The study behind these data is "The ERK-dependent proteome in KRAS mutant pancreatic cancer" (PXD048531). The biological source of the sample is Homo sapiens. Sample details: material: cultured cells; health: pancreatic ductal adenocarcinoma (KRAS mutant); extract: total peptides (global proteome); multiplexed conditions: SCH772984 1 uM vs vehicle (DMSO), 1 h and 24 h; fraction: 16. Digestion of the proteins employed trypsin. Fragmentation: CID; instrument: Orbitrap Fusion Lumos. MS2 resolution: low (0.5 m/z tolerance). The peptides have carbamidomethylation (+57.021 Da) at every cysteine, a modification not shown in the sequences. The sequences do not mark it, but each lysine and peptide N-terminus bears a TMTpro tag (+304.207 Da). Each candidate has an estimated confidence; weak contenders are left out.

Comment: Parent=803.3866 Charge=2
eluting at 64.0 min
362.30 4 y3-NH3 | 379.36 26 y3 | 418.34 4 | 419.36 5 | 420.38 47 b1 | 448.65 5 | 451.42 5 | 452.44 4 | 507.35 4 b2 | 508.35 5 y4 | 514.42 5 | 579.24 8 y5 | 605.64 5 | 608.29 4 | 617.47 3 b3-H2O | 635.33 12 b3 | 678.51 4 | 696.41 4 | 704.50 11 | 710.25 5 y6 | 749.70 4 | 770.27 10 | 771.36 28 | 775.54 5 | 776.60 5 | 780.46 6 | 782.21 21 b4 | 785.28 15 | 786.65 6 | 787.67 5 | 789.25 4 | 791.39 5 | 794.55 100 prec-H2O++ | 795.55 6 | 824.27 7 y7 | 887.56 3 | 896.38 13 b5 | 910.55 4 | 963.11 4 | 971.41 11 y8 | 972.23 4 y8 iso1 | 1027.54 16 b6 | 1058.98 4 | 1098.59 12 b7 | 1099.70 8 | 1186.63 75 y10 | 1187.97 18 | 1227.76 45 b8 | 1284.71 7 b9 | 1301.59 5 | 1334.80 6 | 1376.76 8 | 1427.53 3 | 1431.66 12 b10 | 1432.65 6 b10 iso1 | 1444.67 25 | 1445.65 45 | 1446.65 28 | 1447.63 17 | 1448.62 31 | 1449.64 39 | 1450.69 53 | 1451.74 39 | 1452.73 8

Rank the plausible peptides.
#1 DSQFNMAEGFR | 99%

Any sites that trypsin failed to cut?
No missed cleavages.

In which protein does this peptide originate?
2'-5'-oligoadenylate synthase 3 (OAS3, Q9Y6K5), residues 986 to 996.

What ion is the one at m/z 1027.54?
The m/z 1027.54 peak is b6, meaning the first 6 residues (DSQFNM), charge 1+.